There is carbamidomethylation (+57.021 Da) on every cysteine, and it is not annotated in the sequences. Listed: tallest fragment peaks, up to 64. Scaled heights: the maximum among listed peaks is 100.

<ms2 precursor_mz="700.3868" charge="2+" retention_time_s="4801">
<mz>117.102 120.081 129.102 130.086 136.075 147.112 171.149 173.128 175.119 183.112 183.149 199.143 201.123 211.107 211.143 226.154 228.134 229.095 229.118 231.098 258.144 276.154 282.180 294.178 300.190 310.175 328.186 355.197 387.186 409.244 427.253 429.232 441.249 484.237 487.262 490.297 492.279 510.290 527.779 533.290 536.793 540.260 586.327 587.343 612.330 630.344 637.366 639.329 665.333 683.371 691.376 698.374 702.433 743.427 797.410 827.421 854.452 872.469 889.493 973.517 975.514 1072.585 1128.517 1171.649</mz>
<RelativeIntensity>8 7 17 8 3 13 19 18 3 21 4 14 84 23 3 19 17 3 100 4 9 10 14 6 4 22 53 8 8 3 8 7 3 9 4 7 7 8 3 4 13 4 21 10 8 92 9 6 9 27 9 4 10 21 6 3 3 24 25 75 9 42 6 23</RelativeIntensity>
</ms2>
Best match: EVVVTEIPKEEK
ID confidence: confident
Other contenders: none
Mods: none
Calculated mass: 1398.7606 Da
Precursor error: -1.1 ppm
Share of listed intensity explained: 77%
Bond coverage: 9 of 11
Protein match: 60 kDa heat shock protein, mitochondrial (HSPD1, P10809)
Organism: Homo sapiens
Measured neutral mass: 1398.759 Da
Residues whose order the peaks leave open: E1-V2, K9-E10
Peak annotations:
- 129.102: y1-H2O
- 130.086: y1-NH3
- 147.112: y1
- 171.149: internal VV-CO
- 183.149: internal IP-CO
- 199.143: internal VV
- 201.123: a2
- 211.107: b2-H2O
- 211.143: internal IP
- 226.154: internal PK
- 229.118: b2
- 231.098: internal TE
- 258.144: y2-H2O
- 276.154: y2
- 300.190: a3
- 310.175: b3-H2O
- 328.186: b3
- 355.197: internal PKE
- 387.186: y3-H2O
- 409.244: b4-H2O
- 427.253: b4
- 429.232: internal VVTE
- 484.237: internal PKEE
- 487.262: y8++
- 510.290: b5-H2O
- 533.290: y4
- 536.793: y9++
- 586.327: y10++
- 612.330: y5-H2O
- 630.344: y5
- 639.329: b6-H2O
- 691.376: parent-H2O++
- 743.427: y6
- 854.452: y7-H2O
- 872.469: y7
- 973.517: y8
- 1072.585: y9
- 1171.649: y10

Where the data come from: This one is from Homo sapiens. Fragment ions were generated by HCD.